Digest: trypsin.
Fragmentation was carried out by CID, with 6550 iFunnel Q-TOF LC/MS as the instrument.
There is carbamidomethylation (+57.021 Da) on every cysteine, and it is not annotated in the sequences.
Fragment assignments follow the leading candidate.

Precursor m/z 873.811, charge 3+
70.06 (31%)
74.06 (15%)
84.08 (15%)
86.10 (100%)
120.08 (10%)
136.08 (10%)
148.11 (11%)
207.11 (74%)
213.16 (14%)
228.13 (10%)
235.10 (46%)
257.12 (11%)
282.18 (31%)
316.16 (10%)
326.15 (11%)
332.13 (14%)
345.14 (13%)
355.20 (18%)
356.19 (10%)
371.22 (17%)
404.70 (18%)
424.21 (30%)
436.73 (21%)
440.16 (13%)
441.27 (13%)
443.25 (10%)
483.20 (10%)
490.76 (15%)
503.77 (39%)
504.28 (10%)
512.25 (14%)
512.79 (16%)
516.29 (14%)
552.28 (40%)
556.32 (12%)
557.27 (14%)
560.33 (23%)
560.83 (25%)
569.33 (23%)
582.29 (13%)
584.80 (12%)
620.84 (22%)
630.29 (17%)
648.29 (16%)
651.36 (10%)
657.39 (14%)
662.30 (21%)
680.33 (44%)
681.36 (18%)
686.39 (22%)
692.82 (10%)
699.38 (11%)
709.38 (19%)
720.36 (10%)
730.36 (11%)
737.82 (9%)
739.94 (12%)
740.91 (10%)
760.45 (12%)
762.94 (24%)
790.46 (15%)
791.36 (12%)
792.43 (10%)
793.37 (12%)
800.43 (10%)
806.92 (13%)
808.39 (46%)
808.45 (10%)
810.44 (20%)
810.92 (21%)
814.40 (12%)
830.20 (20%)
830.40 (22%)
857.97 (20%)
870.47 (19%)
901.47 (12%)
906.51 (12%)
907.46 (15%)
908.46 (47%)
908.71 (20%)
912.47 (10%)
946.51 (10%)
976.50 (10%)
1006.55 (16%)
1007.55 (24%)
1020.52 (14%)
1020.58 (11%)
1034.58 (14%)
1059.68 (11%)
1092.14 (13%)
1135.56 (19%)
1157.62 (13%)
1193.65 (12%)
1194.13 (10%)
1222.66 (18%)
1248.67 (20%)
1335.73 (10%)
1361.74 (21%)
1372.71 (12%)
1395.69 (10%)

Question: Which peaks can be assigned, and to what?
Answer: 74.06 is y1 2+; 424.21 is y3; 552.28 is y5; 680.33 is y6; 808.39 is y7; 404.70 is y7 2+; 907.46 is y8; 1135.56 is y10; 1248.67 is y11; 1361.74 is y12; 516.29 is b5; 830.40 is b8; 1157.62 is b11; 791.36 is y7-NH3; 207.11 is a2; 257.12 is int QGA; 282.18 is int PLA; 356.19 is int VQQ; 441.27 is int LDLV; 443.25 is int TILD; 70.06 is Imm-P; 84.08 is Imm-K-NH3; 86.10 is Imm-L/I; 136.08 is Imm-Y

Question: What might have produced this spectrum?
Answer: AYPLADAQLTITILDLVQQGANYK, probability 99%